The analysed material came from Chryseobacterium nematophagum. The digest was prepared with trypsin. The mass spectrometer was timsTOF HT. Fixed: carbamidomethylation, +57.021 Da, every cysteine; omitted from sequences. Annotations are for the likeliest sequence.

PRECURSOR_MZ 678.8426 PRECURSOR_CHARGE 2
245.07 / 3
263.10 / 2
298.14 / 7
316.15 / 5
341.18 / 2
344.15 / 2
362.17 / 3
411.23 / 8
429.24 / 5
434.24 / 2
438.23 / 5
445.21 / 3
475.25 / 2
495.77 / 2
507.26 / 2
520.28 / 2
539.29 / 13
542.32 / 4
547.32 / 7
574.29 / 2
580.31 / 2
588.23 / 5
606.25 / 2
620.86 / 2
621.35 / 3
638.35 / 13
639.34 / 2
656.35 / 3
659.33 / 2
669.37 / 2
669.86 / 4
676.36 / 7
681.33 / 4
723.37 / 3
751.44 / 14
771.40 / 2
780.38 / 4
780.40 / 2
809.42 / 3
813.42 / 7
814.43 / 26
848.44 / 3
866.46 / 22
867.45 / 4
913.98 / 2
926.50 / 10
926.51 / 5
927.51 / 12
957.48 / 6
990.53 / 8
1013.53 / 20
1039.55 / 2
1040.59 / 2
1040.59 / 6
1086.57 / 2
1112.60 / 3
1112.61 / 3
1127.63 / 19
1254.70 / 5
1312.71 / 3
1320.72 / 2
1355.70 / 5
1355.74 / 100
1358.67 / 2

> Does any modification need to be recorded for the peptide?
Modifications to report: none.

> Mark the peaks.
b2 = 245.07, a3 = 316.15, b3 = 344.15, int DVF = 362.17, int DLVT = 429.24, y3 = 438.23, int VFDL = 475.25, y8++ = 507.26, y4 = 539.29, b5-H2O = 588.23, b5 = 606.25, y5 = 638.35, y6 = 751.44, y7 = 866.46, y8 = 1013.53, y9 = 1112.60

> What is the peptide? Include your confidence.
EDVFDLVTYQK
Confidence: 99%
Other possibilities: none

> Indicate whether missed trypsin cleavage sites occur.
Count: 0.

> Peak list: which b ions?
b2, b3 and b5.

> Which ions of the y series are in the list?
y3, y4, y5, y6, y7, y8 and y9.